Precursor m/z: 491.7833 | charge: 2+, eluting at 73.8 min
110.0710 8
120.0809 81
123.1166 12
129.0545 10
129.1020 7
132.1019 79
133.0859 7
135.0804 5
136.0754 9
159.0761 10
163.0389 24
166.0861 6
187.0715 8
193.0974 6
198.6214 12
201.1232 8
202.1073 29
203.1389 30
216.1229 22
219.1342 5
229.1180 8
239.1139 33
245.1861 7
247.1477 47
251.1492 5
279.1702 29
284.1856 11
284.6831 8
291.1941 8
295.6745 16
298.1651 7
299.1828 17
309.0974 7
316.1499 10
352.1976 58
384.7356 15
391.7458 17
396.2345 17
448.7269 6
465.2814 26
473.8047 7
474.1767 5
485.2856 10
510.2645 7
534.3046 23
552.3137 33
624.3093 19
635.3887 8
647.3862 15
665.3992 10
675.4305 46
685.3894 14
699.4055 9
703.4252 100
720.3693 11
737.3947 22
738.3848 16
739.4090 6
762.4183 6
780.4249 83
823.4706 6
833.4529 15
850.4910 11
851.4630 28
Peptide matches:
- THLLSLDAL | very high, 99%
Molecular formula: C44H75N11O14
Calculated monoisotopic mass: 981.5495 Da
Precursor error: +2.6 ppm
Matched intensity: 37%
Bond coverage: 7 of 8
Protein: Golgi-specific brefeldin A-resistance guanine nucleotide exchange factor 1 (GBF1, Q92538)
Observed mass: 981.552 Da
What each peak is: immonium H at 110.0710, y1+ at 132.1019, y2+ at 203.1389, b2+ at 239.1139, SLD internal at 316.1499, b3+ at 352.1976, b4+ at 465.2814, b5-H2O+ at 534.3046, b5+ at 552.3137, b6-H2O+ at 647.3862, b6+ at 665.3992, b7-H2O+ at 762.4183, b7+ at 780.4249, a8+ at 823.4706, b8-H2O+ at 833.4529, b8+ at 851.4630

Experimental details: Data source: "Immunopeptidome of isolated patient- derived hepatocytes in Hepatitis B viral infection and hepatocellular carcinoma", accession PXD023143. The sample under study is from Homo sapiens. Experimental condition: extract: HLA-I bound peptides (immunoprecipitation). Protease treatment was omitted before the peptides were measured. Tandem mass spectra were obtained on Orbitrap Fusion Lumos by means of HCD fragmentation.